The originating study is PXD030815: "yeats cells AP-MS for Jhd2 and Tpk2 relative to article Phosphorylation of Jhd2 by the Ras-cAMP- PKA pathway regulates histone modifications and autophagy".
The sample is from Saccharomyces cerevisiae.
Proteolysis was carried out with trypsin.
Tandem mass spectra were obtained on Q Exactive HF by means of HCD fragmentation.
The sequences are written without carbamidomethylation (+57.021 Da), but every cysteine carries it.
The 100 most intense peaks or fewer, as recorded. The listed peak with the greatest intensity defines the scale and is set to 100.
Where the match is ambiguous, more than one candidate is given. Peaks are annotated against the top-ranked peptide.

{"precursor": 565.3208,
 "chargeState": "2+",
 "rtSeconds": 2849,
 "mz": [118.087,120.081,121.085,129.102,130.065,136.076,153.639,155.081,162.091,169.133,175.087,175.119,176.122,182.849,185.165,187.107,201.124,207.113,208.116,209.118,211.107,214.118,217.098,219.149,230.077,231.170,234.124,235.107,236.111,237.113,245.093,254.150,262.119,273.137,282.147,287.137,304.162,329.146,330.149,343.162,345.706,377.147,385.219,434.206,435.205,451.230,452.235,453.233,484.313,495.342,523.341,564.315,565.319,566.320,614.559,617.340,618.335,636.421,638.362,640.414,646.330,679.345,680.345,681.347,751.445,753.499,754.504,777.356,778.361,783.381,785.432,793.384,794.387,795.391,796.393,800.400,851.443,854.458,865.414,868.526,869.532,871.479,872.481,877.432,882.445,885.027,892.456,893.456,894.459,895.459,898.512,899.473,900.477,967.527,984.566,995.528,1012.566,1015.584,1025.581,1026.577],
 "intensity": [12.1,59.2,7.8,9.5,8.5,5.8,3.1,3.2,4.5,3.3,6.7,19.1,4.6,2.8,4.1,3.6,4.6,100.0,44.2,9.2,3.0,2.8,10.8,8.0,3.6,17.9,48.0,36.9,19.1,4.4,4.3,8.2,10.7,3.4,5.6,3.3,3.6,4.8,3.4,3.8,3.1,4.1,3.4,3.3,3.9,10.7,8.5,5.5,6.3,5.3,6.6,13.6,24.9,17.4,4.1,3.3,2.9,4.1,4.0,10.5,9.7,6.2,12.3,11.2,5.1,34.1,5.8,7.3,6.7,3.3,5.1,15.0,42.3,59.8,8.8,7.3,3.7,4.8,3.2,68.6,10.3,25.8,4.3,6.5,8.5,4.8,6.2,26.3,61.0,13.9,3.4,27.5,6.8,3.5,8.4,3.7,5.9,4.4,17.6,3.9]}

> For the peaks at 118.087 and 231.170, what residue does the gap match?
The residue mass of leucine or isoleucine (L/I) is 113.084, which matches the gap of 113.083.

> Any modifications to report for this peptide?
Negative.

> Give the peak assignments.
m/z 118.087: y1
m/z 120.081: imm F
m/z 121.085: imm F 13C
m/z 231.170: y2
m/z 234.124: a2
m/z 245.093: b2-NH3
m/z 254.150: internal-PGV
m/z 262.119: b2
m/z 377.147: b3
m/z 385.219: internal-DLR
m/z 484.313: y5
m/z 565.319: precursor++
m/z 618.335: a5
m/z 640.414: y6
m/z 646.330: b5
m/z 753.499: y7
m/z 754.504: y7 13C
m/z 783.381: b7-NH3
m/z 800.400: b7
m/z 868.526: y8
m/z 869.532: y8 13C
m/z 871.479: a8
m/z 872.481: a8 13C
m/z 882.445: b8-NH3
m/z 899.473: b8
m/z 900.477: b8 13C
m/z 984.566: a9
m/z 995.528: b9-NH3
m/z 1012.566: b9
m/z 1015.584: y9

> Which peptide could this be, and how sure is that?
NFDLRPGVLV, confident, 99%